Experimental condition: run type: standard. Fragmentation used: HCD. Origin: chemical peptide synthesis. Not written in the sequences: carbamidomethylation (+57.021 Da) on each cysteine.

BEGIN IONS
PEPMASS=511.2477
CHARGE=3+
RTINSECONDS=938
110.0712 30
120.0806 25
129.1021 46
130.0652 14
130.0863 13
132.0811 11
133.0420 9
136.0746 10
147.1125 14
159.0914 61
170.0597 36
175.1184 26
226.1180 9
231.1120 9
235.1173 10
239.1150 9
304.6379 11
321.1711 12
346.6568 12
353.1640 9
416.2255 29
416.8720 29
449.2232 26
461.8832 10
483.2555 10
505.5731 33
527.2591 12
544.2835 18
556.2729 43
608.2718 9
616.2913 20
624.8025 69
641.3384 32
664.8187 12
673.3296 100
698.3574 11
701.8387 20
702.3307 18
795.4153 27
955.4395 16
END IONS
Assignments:
- 175.1184: y_1
- 416.2255: y_4
- 544.2835: y_5
- 641.3384: y_6
- 321.1711: y_6++
- 698.3574: y_7
- 795.4153: y_8
- 955.4395: y_9
- 556.2729: y_10++
- 624.8025: y_11++
- 416.8720: y_11+++
- 673.3296: y_12++
- 449.2232: y_12+++
- 527.2591: y_5-NH3
- 616.2913: y_11-NH3++
- 664.8187: y_12-NH3++
- 505.5731: precursor-NH3+++
- 226.1180: int(PQ)
- 235.1173: int(PH)
- 110.0712: imm. H
- 133.0420: imm. C(cam)
- 159.0914: imm. W
Top candidate: WPHRCPGPQSGPR
Certainty: 0.99
Modified residues: only the fixed ones
Molecular formula: C66H98N24O17S
Calculated monoisotopic mass: 1530.7262 Da
Intensity explained: 69%